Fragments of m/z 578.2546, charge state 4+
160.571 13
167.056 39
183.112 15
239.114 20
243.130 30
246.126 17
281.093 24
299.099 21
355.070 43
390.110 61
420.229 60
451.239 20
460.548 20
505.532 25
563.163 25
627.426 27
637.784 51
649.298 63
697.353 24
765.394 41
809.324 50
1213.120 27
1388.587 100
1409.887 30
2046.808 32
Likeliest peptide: KIEEQHEC[+57.0215]YGNIC[+57.0215]NDC[+57.0215]IK (0.90)
Mods: carbamidomethylation on C8, carbamidomethylation on C13 and carbamidomethylation on C16
Elemental formula: C94H148N28O34S3
Monoisotopic mass: 2308.9875 Da
Precursor mass error: +0.8 ppm
Intensity explained: 49%
Bonds covered: 6 of 17
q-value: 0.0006
Precursor neutral mass: 2308.989 Da
Order taken from the database: K1-H6, E7-G10, N14-D15, C16-K18
Interpreted peaks: [(420.23, "y(3)"), (649.30, "y(5)"), (809.32, "y(6)"), (765.39, "b(6)"), (637.78, "b(10)²⁺"), (1388.59, "b(11)"), (390.11, "internal-C[+57.0215]ND")]

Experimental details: Experimental condition: organism: Bacillus sp. Peptides were produced with trypsin as the protease.